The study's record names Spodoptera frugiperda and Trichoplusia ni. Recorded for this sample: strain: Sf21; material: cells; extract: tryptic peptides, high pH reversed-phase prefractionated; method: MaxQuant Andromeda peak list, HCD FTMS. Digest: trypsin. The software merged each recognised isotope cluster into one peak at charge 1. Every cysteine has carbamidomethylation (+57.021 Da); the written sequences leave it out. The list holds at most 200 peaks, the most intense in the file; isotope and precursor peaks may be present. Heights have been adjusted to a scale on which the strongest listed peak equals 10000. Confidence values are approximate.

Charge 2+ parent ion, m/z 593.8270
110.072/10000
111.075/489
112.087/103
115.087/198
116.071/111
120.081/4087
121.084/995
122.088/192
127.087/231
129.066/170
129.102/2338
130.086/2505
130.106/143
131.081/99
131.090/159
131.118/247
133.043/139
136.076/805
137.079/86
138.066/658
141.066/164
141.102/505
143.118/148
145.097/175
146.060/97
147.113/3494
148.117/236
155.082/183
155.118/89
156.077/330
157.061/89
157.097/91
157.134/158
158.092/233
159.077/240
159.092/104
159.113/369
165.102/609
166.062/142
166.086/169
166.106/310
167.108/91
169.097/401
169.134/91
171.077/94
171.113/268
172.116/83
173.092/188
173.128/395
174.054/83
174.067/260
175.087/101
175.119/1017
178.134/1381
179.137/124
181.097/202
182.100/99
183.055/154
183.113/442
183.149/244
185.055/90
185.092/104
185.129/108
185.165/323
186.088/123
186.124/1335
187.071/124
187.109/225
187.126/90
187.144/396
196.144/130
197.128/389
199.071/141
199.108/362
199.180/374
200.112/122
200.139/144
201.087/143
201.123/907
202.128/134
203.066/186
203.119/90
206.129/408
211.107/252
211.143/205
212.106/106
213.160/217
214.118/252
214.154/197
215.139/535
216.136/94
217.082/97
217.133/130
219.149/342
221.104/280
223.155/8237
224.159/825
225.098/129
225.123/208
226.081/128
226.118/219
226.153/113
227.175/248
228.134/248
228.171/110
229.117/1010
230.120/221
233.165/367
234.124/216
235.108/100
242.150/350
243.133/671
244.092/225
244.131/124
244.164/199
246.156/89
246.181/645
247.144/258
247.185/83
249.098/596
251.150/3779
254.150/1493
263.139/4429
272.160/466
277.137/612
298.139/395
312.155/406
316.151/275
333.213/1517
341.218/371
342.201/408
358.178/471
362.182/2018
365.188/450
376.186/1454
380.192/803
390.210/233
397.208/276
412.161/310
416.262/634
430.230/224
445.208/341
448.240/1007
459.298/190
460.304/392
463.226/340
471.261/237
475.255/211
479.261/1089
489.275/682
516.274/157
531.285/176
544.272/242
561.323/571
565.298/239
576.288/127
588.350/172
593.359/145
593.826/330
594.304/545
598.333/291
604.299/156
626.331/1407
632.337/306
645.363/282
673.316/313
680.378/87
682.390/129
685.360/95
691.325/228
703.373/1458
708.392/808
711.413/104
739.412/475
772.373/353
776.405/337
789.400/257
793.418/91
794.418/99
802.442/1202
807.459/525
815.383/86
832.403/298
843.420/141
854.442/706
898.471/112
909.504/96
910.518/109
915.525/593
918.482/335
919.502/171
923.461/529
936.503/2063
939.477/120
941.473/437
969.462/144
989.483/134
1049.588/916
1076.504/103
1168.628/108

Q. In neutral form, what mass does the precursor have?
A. The calculation (m/z − 1.00728) × 2 returns 1185.639 Da.

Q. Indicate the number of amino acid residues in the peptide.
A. 10 amino acid residues.

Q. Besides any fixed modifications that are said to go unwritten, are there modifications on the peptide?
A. None.

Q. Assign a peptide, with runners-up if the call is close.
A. HIEVFLDSVK, probability 99%

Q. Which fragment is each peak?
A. H immonium 110.07; H immonium iso1 111.08; F immonium 120.08; F immonium iso1 121.08; F immonium iso2 122.09; y1-H2O+ 129.10; y1-NH3+ 130.09; y1-H2O+ iso1 130.11; y1-NH3+ iso1 131.09; y1+ 147.11; y1+ iso1 148.12; internal SV-CO 159.11; internal SV-H2O 169.10; internal DS-H2O 185.06; internal SV 187.11; internal EV-CO 201.12; internal EV-CO iso1 202.13; internal DS 203.07; internal EV-H2O 211.11; internal IE-CO 215.14; internal VF-CO 219.15; a2+ 223.16; a2+ iso1 224.16; internal IE-H2O 225.12; y2-H2O+ 228.17; internal EV 229.12; internal EV iso1 230.12; internal IE 243.13; y2+ 246.18; internal VF 247.14; y2+ iso1 247.19; b2+ 251.15; y5-H2O++ 272.16; internal LDS-H2O 298.14; internal LDS 316.15; y3+ 333.21; internal IEV 342.20; internal EVF-H2O 358.18; b3-H2O+ 362.18; internal EVF 376.19; b3+ 380.19; y4-H2O+ 430.23; y4+ 448.24; internal VFLD 475.26; b4+ 479.26; y5+ 561.32; prec++ 593.83; a5+ 598.33; b5+ 626.33; y6+ 708.39; b6+ 739.41; y7+ 807.46; b7+ 854.44; b8-H2O+ 923.46; y8+ 936.50; b8+ 941.47; y9+ 1049.59

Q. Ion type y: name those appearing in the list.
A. y1, y2, y3, y4, y5, y6, y7, y8 and y9.

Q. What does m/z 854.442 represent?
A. m/z 854.442 is due to b7+, that is, the first 7 residues (HIEVFLD), charge 1+.

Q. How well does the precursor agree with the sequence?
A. Computed m/z 593.8270, giving +0.1 ppm error.

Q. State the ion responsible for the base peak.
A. The peak at m/z 110.072 belongs to H immonium, i.e. the immonium ion of histidine.